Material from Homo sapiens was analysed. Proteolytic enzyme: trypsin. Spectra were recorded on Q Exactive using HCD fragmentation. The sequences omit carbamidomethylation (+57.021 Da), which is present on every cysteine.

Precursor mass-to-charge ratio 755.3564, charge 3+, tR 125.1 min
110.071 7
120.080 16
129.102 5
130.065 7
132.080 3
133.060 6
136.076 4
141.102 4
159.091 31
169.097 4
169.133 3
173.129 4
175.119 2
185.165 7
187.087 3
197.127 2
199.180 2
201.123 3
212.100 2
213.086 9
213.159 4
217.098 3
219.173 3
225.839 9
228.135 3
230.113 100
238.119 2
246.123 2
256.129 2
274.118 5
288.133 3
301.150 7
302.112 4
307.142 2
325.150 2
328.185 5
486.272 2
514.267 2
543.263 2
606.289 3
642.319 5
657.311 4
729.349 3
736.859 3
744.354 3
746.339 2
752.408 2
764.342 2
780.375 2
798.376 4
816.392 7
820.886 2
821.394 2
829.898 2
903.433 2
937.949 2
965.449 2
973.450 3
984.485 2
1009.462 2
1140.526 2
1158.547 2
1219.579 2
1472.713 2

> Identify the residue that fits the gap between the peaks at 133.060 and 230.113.
The residue mass of proline (P) is 97.053, which matches the gap of 97.053.

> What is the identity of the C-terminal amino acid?
Asparagine, symbol N.

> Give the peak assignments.
133.060 y1 | 230.113 y2 | 301.150 y3 | 606.289 y6 | 213.159 b2 | 328.185 b3 | 514.267 b4 | 642.319 b5 | 729.349 b6 | 816.392 b7 | 984.485 b9 | 1158.547 b11 | 1472.713 b14 | 213.086 y2-NH3 | 798.376 b7-H2O | 1140.526 b11-H2O | 185.165 a2 | 486.272 a4 | 141.102 internal PA-CO | 169.097 internal PA | 173.129 internal SL-CO | 201.123 internal SL | 228.135 internal LN | 238.119 internal SPA-H2O | 246.123 internal SW-CO | 256.129 internal SPA | 274.118 internal SW | 302.112 internal DW | 120.080 immonium F | 159.091 immonium W

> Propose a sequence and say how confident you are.
VLDWQSSPASSLNSWFSAAPN (0.99)